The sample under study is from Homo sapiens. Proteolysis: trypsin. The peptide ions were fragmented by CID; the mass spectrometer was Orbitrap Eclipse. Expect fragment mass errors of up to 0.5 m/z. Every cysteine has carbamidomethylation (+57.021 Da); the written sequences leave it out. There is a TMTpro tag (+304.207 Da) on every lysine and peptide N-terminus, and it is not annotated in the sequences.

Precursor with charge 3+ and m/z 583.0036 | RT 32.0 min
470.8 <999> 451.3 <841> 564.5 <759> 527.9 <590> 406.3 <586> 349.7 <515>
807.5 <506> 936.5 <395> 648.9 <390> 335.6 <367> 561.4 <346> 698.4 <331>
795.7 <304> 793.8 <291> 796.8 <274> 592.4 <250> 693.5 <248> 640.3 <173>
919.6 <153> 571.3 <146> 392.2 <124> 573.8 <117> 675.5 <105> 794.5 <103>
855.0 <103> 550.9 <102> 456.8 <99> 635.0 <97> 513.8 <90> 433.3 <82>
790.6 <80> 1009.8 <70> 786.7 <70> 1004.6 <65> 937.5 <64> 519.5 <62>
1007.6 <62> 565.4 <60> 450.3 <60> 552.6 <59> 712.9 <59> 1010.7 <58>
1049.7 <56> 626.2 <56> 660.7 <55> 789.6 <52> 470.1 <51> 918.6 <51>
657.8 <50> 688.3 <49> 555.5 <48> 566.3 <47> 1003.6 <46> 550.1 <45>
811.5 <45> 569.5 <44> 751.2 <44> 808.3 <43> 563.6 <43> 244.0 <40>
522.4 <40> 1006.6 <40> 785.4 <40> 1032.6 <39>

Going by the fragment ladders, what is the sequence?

Neutral mass 1745.989 Da (precursor m/z 583.0036, 3+).

y ladder, read from the C-terminal end, beginning with water plus a proton (19.018):
y1 451.3: +432.3 = K(+304.21)
y2 564.5: +113.2 = L/I
y3 693.5: +129.0 = E
y4 807.5: +114.0 = N
y5 936.5: +129.0 = E
y6 1049.7: +113.2 = L/I
Remainder from the last y ion to MH+: 697.3 = a gap (residues unknown)

From a start of one proton (1.007), the b ions read from the N-terminal end:
b1 433.3: +432.3 = Q with the terminal +304.21
b2 561.4: +128.1 = Q
b3 698.4: +137.0 = H
b4 811.5: +113.1 = L/I

The peptide assignment is QQHLENELK, for which the calculated mass is 1745.992 Da. These steps cannot tell L from I.

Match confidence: high
Marked peaks: 349.7 (b3^2), 406.3 (b4^2), 433.3 (b1), 451.3 (y1), 470.8 (b5^2), 527.9 (b6^2), 561.4 (b2), 564.5 (y2), 565.4 (y2+i), 592.4 (b7^2), 640.3 (b8-H2O^2 or b8-NH3^2), 648.9 (b8^2), 675.5 (y3-H2O), 693.5 (y3), 698.4 (b3), 789.6 (y4-H2O), 794.5 (b4-NH3), 807.5 (y4), 811.5 (b4), 918.6 (y5-H2O), 919.6 (y5-NH3), 936.5 (y5), 937.5 (y5+i), 1032.6 (y6-NH3), 1049.7 (y6)